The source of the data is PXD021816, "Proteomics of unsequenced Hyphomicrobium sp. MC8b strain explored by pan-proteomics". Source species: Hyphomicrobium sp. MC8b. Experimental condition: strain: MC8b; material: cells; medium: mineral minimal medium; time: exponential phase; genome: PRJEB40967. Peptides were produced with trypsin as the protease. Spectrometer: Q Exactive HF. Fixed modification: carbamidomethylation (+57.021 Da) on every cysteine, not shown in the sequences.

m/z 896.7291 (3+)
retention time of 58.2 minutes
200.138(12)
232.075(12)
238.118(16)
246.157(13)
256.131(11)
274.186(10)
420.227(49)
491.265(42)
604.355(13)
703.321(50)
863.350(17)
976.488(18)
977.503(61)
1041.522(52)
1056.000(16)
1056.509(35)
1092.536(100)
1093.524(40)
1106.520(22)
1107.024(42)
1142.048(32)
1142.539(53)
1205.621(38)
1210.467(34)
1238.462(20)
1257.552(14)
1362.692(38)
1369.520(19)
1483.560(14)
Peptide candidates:
  SCREGICGSCAMNIDGTNTLACLK (probable)
Mods: only the fixed ones | Theoretical neutral mass: 2687.1594 Da | Intensity explained: 49% | Cleavages seen: 10 of 23 | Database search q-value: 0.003 | From protein: Succinate dehydrogenase iron-sulfur subunit (sdhB, N0BGM7) | Measured neutral mass: 2687.165 Da | Order not fixed by the main ion series: S1-I6, G8-A11, G16-T19, C22-K24
Annotated peaks: [(420.227, "y3"), (491.265, "y4"), (604.355, "y5"), (977.503, "y9"), (1092.536, "y10"), (1205.621, "y11"), (703.321, "b6"), (863.350, "b7"), (1238.462, "b11"), (1369.520, "b12"), (1483.560, "b13"), (232.075, "int. CA")]